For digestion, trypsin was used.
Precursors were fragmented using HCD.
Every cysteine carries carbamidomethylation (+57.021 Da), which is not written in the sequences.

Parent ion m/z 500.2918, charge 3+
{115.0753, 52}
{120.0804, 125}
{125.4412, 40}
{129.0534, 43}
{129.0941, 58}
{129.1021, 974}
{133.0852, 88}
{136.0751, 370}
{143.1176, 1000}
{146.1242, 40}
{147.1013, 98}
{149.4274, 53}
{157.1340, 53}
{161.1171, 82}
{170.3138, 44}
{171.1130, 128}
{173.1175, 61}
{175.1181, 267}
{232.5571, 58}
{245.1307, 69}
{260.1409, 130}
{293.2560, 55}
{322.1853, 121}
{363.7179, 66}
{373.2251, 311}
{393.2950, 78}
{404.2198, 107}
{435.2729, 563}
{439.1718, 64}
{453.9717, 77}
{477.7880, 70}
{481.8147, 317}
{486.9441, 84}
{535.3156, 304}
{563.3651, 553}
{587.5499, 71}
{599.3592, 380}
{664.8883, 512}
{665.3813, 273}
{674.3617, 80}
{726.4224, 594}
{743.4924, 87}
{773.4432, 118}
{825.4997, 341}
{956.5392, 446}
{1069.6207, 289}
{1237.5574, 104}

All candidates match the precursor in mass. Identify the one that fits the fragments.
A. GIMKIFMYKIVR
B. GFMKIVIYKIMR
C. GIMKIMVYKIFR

GIMKIMVYKIFR, labeled C.

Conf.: 99%
Explained peaks:
ion	m/z
y1	175.1181
y2	322.1853
y3	435.2729
y4	563.3651
y5	726.4224
y5²⁺	363.7179
y6	825.4997
y7	956.5392
y8	1069.6207
y8²⁺	535.3156
y9²⁺	599.3592
y10²⁺	664.8883
b2	171.1130
b6	674.3617
b7	773.4432
a2	143.1176
IM internal	245.1307
MK internal	260.1409
IMK internal	373.2251
immonium F	120.0804
immonium Y	136.0751